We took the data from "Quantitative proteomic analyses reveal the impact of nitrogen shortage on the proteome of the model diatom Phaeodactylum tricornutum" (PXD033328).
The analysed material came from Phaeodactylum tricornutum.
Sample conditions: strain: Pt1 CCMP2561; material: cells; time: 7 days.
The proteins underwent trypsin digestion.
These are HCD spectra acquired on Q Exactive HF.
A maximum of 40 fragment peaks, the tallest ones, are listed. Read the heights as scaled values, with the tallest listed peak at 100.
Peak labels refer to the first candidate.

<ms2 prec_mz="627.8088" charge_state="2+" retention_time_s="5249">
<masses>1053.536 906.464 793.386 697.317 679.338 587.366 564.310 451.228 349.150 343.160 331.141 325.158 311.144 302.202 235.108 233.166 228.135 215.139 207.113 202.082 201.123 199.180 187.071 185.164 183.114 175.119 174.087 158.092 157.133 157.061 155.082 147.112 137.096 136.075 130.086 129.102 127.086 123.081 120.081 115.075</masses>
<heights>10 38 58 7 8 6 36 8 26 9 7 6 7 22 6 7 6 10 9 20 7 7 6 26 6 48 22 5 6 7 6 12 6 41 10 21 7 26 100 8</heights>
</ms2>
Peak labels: 120.081 imm. F, 158.092 y1-NH3+, 174.087 a2+, 175.119 y1+, 202.082 b2+, 207.113 internal SF-CO, 228.135 internal IN, 235.108 internal SF, 331.141 b3-H2O+, 343.160 internal IND, 349.150 b3+, 451.228 y3+, 564.310 y4+, 679.338 y5+, 793.386 y6+, 906.464 y7+, 1053.536 y8+
Peptide matches:
1. NSFINDIFER [0.99]
Precursor error: -0.8 ppm | Intensity explained: 61% | Cleavages seen: 7 of 9 | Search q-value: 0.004 | Protein: Histone H2B (PTTT1_LOCUS53514, A0A8J9X8R4) | Location: 55-64 | Taxon: Phaeodactylum tricornutum | Measured neutral mass: 1253.603 Da